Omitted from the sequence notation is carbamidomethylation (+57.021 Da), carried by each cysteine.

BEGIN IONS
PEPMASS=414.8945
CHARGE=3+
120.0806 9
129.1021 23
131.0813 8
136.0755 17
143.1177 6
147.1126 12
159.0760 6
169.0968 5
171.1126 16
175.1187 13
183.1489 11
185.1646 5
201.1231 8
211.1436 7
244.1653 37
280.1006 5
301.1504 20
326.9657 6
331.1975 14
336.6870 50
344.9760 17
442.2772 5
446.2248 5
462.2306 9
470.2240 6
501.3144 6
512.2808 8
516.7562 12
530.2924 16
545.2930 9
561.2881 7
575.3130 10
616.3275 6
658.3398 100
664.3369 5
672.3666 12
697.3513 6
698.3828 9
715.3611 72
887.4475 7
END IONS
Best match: KNVTSPAVSDPK
Conf.: very high, 98%
Could also be: none
PTMs: none; Chemical formula: C53H91N15O19; Precursor error: +0.1 ppm; Residues the ladder does not order: K1-S5, S9-D10
Fragment ions: y1-18 129.1021; y1 147.1126; y2 244.1653; y4 446.2248; b5-18 512.2808; b5 530.2924; y5 545.2930; y6 616.3275; b7 698.3828

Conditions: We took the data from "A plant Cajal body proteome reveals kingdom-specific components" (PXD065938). Biological source: Nicotiana benthamiana. Sample details: material: leaf nuclear fractions and isolated Cajal bodies; extract: fluorescence-activated sorted nuclei and particles, crosslink reversed; method: label-free, Orbitrap Exploris 480, top20 HCD; pooled peak list. The proteins were cleaved with trypsin. These are deconvoluted peaks, so an ion of higher charge, the precursor included, can appear at its 1+ m/z.